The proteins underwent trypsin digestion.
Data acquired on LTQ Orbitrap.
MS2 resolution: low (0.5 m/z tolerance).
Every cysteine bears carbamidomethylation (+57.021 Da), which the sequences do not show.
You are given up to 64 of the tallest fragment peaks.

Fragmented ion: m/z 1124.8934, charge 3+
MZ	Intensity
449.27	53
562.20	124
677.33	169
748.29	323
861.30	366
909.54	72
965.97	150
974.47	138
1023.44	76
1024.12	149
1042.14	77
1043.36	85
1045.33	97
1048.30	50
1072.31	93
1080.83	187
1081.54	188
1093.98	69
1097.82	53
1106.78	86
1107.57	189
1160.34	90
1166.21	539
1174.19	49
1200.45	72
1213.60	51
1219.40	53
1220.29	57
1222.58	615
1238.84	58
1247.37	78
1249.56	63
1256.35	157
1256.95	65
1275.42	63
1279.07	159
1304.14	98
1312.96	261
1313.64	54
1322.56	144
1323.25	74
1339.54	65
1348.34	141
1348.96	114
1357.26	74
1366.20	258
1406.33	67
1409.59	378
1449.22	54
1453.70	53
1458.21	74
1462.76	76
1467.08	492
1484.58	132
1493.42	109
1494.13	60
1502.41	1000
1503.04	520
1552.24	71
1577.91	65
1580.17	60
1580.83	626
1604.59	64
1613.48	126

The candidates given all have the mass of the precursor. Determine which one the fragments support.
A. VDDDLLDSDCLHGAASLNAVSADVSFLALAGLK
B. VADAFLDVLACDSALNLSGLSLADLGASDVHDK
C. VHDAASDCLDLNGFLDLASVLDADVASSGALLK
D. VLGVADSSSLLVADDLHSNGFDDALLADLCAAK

The peptide is VLGVADSSSLLVADDLHSNGFDDALLADLCAAK (D).

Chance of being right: 99%
Matched peaks: 449.27 [y4]; 562.20 [y5]; 677.33 [y6]; 748.29 [y7]; 861.30 [y8]; 909.54 [y17++]; 965.97 [y18++]; 974.47 [y9]; 1023.44 [y19++]; 1080.83 [y20++]; 1106.78 [b22++]; 1166.21 [y22++]; 1213.60 [y23-H2O++]; 1222.58 [y23++]; 1256.35 [b25++]; 1275.42 [y12]; 1279.07 [y24++]; 1304.14 [b26-H2O++]; 1312.96 [b26++]; 1322.56 [y25++]; 1348.96 [b27++]; 1357.26 [y26-H2O++]; 1366.20 [y26++]; 1406.33 [b28++]; 1409.59 [y27++]; 1453.70 [b29-H2O++]; 1458.21 [y28-H2O++]; 1467.08 [y28++]; 1502.41 [y29++]; 1552.24 [y30++]; 1580.83 [y31++]; 1613.48 [b32++]